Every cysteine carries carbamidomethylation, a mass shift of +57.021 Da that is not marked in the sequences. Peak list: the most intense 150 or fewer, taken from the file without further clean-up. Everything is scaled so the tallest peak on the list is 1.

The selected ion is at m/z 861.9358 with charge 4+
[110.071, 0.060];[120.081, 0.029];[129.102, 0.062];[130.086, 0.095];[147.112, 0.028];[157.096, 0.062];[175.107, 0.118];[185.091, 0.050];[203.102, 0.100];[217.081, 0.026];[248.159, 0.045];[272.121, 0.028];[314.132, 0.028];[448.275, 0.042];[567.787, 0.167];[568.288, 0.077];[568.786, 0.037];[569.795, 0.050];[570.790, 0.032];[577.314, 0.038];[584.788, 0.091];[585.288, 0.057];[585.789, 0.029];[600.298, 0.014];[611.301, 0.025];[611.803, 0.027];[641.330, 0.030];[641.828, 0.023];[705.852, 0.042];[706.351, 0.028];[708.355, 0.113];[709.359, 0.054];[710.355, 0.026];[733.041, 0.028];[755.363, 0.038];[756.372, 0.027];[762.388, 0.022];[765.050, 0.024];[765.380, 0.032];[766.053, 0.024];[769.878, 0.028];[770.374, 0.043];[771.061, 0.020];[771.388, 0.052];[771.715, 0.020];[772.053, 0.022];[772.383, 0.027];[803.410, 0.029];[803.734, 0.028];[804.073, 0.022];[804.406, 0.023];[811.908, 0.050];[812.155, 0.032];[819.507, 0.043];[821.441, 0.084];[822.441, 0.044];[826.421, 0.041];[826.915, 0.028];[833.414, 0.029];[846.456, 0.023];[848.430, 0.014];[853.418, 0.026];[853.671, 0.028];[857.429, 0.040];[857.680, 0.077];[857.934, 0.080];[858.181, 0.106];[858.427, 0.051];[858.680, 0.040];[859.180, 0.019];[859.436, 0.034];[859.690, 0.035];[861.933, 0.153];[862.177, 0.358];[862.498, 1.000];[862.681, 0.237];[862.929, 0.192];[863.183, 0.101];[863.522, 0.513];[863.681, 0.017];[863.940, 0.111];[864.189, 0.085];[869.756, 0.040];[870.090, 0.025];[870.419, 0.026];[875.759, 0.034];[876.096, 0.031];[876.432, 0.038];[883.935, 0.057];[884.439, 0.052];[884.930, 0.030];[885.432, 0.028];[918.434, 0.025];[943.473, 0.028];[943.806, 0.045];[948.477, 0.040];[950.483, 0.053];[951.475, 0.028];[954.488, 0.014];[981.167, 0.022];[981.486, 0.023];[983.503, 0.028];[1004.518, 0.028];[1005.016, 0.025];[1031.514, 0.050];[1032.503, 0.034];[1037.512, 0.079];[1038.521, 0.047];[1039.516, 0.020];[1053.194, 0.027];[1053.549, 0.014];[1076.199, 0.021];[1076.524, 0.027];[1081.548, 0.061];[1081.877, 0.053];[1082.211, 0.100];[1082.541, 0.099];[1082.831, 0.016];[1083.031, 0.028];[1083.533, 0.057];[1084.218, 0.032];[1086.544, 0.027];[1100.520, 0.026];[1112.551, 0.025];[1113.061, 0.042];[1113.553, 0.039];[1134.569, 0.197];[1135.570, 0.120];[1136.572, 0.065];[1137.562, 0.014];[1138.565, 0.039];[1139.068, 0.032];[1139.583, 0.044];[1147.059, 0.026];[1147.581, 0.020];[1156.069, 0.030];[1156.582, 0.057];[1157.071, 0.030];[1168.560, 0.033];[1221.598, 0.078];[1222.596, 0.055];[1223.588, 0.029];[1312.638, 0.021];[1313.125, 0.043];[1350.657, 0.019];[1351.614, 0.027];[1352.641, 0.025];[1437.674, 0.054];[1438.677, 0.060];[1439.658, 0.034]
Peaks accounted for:
147.11,y1 +K
248.16,y2 +T
448.28,y4 +SL
577.31,y5 +E
708.36,y6 +M
821.44,y7 +I
950.48,y8 +E
1037.51,y9 +S
1134.57,y10 +P
567.79,y10++
1221.60,y11 +S
611.30,y11++
1437.67,y13 +SE
1081.55,y28+++
203.10,b2 +TT
755.36,b7
918.43,b8 +Y
1031.51,b9 +I
1168.56,b10 +H
584.79,b10++
641.33,b11++ +I
705.85,b12++ +E
769.88,b13++ +Q
826.42,b14++ +L
883.94,b15++ +D
1004.52,b17++ +KI
1112.55,b19++ +SE
1156.07,b20++ +S
771.06,b20+++
803.41,b21+++ +P
1312.64,b23++ +SE
129.10,y1-H2O
130.09,y1-NH3
185.09,b2-H2O
272.12,b3-H2O
600.30,b6-H2O
1147.06,b20-H2O++
175.11,a2
857.43,precursor-H2O++++
857.68,precursor-NH3++++
861.93,precursor++++
217.08,internal SE
314.13,internal ESP
110.07,imm. H
568.29,y10++ isotope
568.79,y10++ 2nd isotope
585.29,b10++ isotope
585.79,b10++ 2nd isotope
611.80,y11++ isotope
641.83,b11++ isotope
706.35,b12++ isotope
709.36,y6 isotope
756.37,b7 isotope
770.37,b13++ isotope
771.39,b20+++ isotope
822.44,y7 isotope
826.92,b14++ isotope
857.93,precursor-NH3++++ isotope
858.18,precursor-NH3++++ 2nd isotope
858.43,precursor-NH3++++ 3rd isotope
862.18,precursor++++ isotope
884.44,b15++ isotope
1005.02,b17++ isotope
1038.52,y9 isotope
1039.52,y9 2nd isotope
1081.88,y28+++ isotope
1082.21,y28+++ 2nd isotope
1082.54,y28+++ 3rd isotope
1113.06,b19++ isotope
1113.55,b19++ 2nd isotope
1135.57,y10 isotope
1136.57,y10 2nd isotope
1222.60,y11 isotope
1438.68,y13 isotope
Possible identities:
  TTSNTLHYIHIEQLDKISESPSEIMESLTK: 0.99
Mods: none | Molecular formula: C149H242N38O53S | Explained intensity: 51% | Cleavages seen: 21 of 29 | Protein's organism: Homo sapiens

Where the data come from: This one is from Homo sapiens. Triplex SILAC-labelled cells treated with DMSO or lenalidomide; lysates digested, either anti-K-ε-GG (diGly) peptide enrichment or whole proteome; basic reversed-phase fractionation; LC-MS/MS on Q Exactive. Sample conditions: extract: whole proteome; method: triplex SILAC (light/medium/heavy), basic reversed-phase fractionation, Q Exactive; silac mix: light lenalidomide 1 uM, medium lenalidomide 10 uM, heavy DMSO; fraction: 17. Protease used: trypsin. Fragmentation was carried out by HCD.